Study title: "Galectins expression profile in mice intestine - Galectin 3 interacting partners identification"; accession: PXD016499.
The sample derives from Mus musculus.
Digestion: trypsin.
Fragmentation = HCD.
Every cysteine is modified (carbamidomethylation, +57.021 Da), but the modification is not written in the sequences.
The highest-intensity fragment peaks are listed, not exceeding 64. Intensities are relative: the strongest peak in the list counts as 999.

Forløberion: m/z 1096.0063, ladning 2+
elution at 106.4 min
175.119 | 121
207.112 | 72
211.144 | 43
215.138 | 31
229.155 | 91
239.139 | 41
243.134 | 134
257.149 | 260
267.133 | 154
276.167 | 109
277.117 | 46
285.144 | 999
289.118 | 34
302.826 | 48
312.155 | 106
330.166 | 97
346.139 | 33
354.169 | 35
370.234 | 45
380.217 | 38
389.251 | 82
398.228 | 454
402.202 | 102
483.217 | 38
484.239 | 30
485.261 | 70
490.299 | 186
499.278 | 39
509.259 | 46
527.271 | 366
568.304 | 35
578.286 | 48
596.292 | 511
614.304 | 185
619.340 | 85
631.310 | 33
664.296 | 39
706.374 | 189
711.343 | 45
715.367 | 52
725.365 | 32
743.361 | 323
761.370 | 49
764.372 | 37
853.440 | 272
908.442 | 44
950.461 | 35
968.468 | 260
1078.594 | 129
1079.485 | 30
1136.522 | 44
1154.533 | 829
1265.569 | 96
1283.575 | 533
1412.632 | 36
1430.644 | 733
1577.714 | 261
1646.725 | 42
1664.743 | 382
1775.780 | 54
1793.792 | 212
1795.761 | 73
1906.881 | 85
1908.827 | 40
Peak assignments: 175.119 [y1+]; 215.138 [int. TL]; 243.134 [int. EI]; 257.149 [a2+]; 267.133 [b2-H2O+]; 276.167 [y2+]; 277.117 [int. FE]; 285.144 [b2+]; 312.155 [int. IES-H2O]; 330.166 [int. IES]; 370.234 [a3+]; 380.217 [b3-H2O+]; 389.251 [y3+]; 398.228 [b3+]; 490.299 [y4+]; 499.278 [a4+]; 509.259 [b4-H2O+]; 527.271 [b4+]; 596.292 [b5-H2O+]; 614.304 [b5+]; 619.340 [y5+]; 706.374 [y6+]; 743.361 [b6-H2O+]; 761.370 [b6+]; 853.440 [y7+]; 908.442 [b7+]; 950.461 [y8-H2O+]; 968.468 [y8+]; 1136.522 [y10-H2O+]; 1154.533 [y10+]; 1265.569 [y11-H2O+]; 1283.575 [y11+]; 1412.632 [y12-H2O+]; 1430.644 [y12+]; 1577.714 [y13+]; 1646.725 [y14-H2O+]; 1664.743 [y14+]; 1775.780 [y15-H2O+]; 1793.792 [y15+]; 1906.881 [y16+]
Possible peptides: {"[Acetyl]-IEIESFFEGEDFSETLTR": 0.90}
Formula: C98H143N21O36
Protein match: Endoplasmic reticulum chaperone BiP (Hspa5, P20029)
Organism: Mus musculus
Precursor neutral mass: 2189.998 Da
Order not shown by the fragments: I1-E2, G9-E10